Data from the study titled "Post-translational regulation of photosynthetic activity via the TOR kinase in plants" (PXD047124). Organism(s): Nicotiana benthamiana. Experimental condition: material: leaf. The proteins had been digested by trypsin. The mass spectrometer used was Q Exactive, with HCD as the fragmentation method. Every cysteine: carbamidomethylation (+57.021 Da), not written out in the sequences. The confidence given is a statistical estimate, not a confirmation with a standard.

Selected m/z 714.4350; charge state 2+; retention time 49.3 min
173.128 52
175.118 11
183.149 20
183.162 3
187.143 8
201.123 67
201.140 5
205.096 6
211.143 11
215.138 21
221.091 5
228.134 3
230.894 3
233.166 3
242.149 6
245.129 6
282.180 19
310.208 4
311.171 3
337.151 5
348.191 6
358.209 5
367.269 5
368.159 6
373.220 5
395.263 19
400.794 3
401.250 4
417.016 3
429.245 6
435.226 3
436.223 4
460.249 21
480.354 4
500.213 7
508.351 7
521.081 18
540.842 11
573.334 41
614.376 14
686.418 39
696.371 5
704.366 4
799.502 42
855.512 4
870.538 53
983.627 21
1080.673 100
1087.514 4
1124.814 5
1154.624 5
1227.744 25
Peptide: TVFPLALILSPTR
Assignment confidence: 99%
Calculated mass: 1426.8548 Da | Intensity explained: 79% | Bond coverage: 10 of 12 | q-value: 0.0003 | Measured neutral mass: 1426.855 Da
What each peak is: a(2) 173.13 | y(1) 175.12 | int. PL-CO 183.15 | b(2) 201.12 | int. PL 211.14 | int. FP 245.13 | int. PLA 282.18 | b(3) 348.19 | int. FPL 358.21 | y(3) 373.22 | int. PLAL 395.26 | int. FPLA 429.25 | y(4) 460.25 | int. PLALI 508.35 | y(10)^2+ 540.84 | y(5) 573.33 | y(11)^2+ 614.38 | y(6) 686.42 | y(7) 799.50 | y(8) 870.54 | y(9) 983.63 | y(10) 1080.67 | y(11) 1227.74